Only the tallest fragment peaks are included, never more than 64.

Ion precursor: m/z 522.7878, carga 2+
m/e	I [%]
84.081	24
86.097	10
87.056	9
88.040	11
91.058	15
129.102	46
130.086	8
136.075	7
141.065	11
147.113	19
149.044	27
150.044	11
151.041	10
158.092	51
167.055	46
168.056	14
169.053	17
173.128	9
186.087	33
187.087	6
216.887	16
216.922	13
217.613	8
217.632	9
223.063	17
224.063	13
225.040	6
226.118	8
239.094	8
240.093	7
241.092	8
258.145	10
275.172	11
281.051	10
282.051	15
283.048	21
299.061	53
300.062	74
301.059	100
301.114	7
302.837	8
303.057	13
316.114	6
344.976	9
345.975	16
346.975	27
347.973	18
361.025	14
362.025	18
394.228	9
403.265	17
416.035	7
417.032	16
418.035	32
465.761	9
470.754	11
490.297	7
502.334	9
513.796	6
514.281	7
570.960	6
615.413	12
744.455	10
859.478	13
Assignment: NADELVKQK
Probability correct: 0.99
Modified residues: none; Chemical formula: C44H77N13O16; Precursor error: -0.1 ppm; Bonds covered: 8 of 8; From protein: T-complex protein 1 subunit alpha (Tcp1, P11983); Observed mass: 1043.561 Da; Residues the ladder does not order: none
Annotated peaks: y_1 (147.113), y_2 (275.172), y_3 (403.265), y_4 (502.334), y_5 (615.413), y_6 (744.455), y_7 (859.478), y_8^2 (465.761), b_2 (186.087), b_3 (301.114), y_1-18 (129.102), y_1-17 (130.086), y_2-17 (258.145), a_1 (87.056), a_2 (158.092), precursor-17^2 (514.281), internal ADE (316.114), Imm-K-17 (84.081), Imm-L/I (86.097), Imm-D (88.040)

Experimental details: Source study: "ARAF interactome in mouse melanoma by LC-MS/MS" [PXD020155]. The sample was taken from Mus musculus. Recorded for this sample: strain: NRAS-mutated mouse melanoma cells; material: cultured melanoma cells; medium: HAM F-12 with 10% fetal bovine serum; extract: anti-ARAF immunoprecipitation, on-bead tryptic digest. Digestion of the proteins employed trypsin. Acquired on Q Exactive HF-X with HCD.